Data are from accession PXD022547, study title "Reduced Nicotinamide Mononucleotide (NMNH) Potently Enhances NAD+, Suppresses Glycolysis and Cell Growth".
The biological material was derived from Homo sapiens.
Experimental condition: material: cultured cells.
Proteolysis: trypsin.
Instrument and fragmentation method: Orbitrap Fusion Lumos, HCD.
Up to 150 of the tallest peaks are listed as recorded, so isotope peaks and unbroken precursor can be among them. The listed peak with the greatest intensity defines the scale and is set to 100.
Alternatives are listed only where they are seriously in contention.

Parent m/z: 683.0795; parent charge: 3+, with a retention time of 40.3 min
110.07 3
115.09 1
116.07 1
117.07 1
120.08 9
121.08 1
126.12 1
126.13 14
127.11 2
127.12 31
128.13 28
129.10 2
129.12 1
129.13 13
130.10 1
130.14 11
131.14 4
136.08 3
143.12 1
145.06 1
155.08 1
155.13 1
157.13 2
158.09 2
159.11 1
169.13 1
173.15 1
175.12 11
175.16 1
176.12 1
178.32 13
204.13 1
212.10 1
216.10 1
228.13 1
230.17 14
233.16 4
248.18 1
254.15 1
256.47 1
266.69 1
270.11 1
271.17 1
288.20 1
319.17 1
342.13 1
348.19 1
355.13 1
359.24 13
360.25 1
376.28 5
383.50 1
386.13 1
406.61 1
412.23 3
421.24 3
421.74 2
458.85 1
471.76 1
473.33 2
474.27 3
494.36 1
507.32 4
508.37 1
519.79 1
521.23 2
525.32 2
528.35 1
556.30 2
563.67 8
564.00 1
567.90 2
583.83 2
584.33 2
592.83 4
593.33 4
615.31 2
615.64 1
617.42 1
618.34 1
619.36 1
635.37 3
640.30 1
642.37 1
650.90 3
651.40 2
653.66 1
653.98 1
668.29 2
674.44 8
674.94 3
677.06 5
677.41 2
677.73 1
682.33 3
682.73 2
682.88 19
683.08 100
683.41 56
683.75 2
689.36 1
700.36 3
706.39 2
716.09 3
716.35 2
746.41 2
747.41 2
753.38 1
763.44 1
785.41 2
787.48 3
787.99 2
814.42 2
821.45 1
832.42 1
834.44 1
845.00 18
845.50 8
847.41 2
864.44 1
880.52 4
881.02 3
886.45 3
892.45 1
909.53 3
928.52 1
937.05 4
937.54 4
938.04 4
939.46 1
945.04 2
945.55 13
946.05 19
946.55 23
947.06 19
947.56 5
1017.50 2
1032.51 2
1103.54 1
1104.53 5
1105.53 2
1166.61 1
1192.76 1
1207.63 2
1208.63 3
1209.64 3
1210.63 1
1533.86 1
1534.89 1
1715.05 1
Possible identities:
1. [+229.1629]-K[+229.1629]K[+229.1629]AFANPEDALR	99%
PTMs: a TMT 6/10/11-plex tag on the N-terminus, a TMT 6/10/11-plex tag on K1 and a TMT 6/10/11-plex tag on K2 | Formula: C84[13C]12H158N21[15N]3O24 | Matched intensity: 56% | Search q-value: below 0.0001 | Species: Homo sapiens | Measured neutral mass: 2046.217 Da
Identified fragments: 683.08 -> precursor+++, 683.41 -> precursor+++ isotope, 127.12 -> reporter, 128.13 -> reporter, 845.00 -> b9++, 230.17 -> cleaved tag, 126.13 -> reporter, 129.13 -> reporter, 359.24 -> y3, 175.12 -> y1, 130.14 -> reporter, 120.08 -> F immonium, 674.44 -> b6++, 845.50 -> b9++ isotope, 880.52 -> b10++, 937.05 -> b11++, 131.14 -> reporter, 700.36 -> y6, 474.27 -> y4, 881.02 -> b10++ isotope, 787.48 -> b8++, 674.94 -> b6++ isotope, 158.09 -> y1-NH3, 677.41 -> precursor-NH3+++, 787.99 -> b8++ isotope, 814.42 -> y7, 1032.51 -> y9, 617.42 -> b5++, 508.37 -> b3++, 1103.54 -> y10, 271.17 -> y2-NH3, 342.13 -> int(PED), 288.20 -> y2, 360.25 -> y3 isotope, 126.12 -> reporter, 176.12 -> y1 isotope, 121.08 -> F immonium isotope